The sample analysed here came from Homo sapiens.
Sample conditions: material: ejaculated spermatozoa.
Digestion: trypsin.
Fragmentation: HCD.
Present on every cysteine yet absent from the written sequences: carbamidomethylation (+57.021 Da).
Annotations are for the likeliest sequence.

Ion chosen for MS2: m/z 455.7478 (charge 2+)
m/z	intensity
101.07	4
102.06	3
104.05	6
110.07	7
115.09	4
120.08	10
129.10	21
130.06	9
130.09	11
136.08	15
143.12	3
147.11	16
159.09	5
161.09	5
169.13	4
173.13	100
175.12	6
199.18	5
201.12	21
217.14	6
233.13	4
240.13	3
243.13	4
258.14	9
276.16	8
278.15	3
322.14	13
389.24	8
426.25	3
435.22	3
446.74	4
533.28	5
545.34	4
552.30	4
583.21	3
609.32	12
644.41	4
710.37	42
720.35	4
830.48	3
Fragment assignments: {"y1": 147.11, "y2": 276.16, "y3": 389.24, "y4": 552.30, "y5": 609.32, "y6": 710.37, "b2": 201.12, "y1-H2O": 129.10, "y1-NH3": 130.09, "y2-H2O": 258.14, "a2": 173.13, "precursor-H2O(2+)": 446.74, "internal LE": 243.13, "internal TGY": 322.14, "internal LTGY": 435.22, "imm(E)": 102.06, "imm(Y)": 136.08}
Candidates, best first:
#1 SLTGYLEK 99%
Elemental formula: C41H67N9O14 | Mass error: +0.3 ppm | Bonds covered: 6 of 7 | Precursor neutral mass: 909.481 Da | Stretches of unproven order: S1-L2